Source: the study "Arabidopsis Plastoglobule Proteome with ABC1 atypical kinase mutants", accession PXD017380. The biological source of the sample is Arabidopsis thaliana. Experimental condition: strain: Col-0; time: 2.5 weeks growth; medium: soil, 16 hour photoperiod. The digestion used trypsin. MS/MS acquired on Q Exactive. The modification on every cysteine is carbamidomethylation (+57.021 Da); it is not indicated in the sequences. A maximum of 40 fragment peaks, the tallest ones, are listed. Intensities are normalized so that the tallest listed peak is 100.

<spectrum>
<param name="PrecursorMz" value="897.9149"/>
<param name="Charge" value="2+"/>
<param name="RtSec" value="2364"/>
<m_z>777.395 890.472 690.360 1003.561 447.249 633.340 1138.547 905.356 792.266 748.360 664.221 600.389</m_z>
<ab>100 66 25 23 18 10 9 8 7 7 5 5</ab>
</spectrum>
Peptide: none found